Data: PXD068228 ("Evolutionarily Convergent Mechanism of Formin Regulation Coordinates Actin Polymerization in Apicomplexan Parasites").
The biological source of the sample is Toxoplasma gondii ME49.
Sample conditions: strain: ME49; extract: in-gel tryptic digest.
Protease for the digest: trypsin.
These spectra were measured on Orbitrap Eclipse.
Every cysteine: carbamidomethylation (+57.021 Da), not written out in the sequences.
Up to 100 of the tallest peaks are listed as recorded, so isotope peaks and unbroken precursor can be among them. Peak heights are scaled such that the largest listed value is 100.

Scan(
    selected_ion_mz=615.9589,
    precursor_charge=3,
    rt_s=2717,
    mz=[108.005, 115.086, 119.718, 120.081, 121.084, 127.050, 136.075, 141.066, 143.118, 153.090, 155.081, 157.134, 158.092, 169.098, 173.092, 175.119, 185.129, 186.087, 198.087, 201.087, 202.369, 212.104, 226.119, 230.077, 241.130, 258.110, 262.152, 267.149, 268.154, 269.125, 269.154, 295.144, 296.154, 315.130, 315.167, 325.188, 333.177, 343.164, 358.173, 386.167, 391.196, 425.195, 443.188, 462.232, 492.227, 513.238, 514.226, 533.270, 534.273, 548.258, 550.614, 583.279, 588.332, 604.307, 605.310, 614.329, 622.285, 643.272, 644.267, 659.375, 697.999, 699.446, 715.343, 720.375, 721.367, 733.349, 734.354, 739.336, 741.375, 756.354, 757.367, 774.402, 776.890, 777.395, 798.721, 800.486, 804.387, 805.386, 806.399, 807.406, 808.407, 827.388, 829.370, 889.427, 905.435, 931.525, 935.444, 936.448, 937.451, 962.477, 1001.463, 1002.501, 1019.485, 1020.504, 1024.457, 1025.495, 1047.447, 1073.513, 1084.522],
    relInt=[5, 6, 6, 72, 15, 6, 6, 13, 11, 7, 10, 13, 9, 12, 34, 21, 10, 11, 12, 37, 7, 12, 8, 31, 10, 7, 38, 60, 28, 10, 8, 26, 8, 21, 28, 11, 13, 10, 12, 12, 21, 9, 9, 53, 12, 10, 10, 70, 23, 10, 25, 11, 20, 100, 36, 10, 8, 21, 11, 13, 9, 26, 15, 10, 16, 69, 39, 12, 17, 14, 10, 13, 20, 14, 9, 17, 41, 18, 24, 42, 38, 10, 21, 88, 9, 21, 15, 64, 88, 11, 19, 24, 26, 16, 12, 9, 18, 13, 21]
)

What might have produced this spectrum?
#1 AENAQELAGGTAEAAAESR (very high)

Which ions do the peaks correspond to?
604.307 y6, 533.270 y5, 733.349 y7, 462.232 y4, 804.387 y8, 734.354 y7 isotope, 262.152 y2, 201.087 b2, 605.310 y6 isotope, 173.092 a2, 1019.485 y11, 534.273 y5 isotope, 175.119 y1, 391.196 y3, 315.130 b3, 643.272 b6, 1001.463 y11-H2O, 805.386 y8 isotope, 715.343 y7-H2O, 756.354 b7, 386.167 b4, 358.173 y7-H2O++, 186.087 internal-AGG, 514.226 b5, 757.367 y16-H2O++, 827.388 b8, 443.188 internal-ENAQ, 158.092 y1-NH3, 905.435 y9
Likely interfering peptide: DGGIDDAAAIEGK, 2+, precursor 616.29. Ions: 230.077 b3, 333.177 y3, 343.164 b4, 659.375 y7, 774.402 y8, 889.427 y9